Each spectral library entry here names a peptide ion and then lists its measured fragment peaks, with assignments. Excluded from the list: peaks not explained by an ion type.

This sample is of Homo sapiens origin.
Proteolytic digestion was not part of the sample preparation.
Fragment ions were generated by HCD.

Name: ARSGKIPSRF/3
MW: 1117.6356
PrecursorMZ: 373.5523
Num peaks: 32
112.088 4 imm R-NH3
120.081 8 imm F
157.097 2 internal-PS-CO
166.087 2 y1
185.092 2 internal-PS
186.124 6 internal-GK
211.119 14 b2-NH3
228.145 5 b2
244.141 3 internal-RS
250.652 5 b5²⁺
253.640 17 y4²⁺
273.157 4 internal-SGK
287.184 4 a3
298.152 1 b3-NH3
298.190 5 b6-H2O²⁺
305.161 6 y2-NH3
307.192 9 b6²⁺
315.179 4 b3
322.190 3 y2
341.193 10 internal-PSR
392.194 5 y3-NH3
409.221 22 y3
429.258 4 internal-RSGK
482.282 2 b5-H2O
483.274 2 b5-NH3
488.262 7 y4-H2O
489.246 10 y4-NH3
500.294 71 b5
506.273 100 y4
585.385 10 a6
613.387 2 b6
619.364 4 y5
Estimated probability: 99%

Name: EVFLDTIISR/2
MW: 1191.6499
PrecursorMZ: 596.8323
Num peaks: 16
102.055 11 a1
120.081 100 imm F
175.119 14 y1
201.124 94 a2
211.107 11 b2-H2O
229.119 40 b2
312.156 11 internal-LDT-H2O
330.167 16 internal-LDT
375.236 7 y3
376.188 11 b3
477.238 10 internal-FLDT
488.321 13 y4
589.367 41 y5
704.395 69 y6
817.478 37 y7
964.541 33 y8
Estimated probability: 99%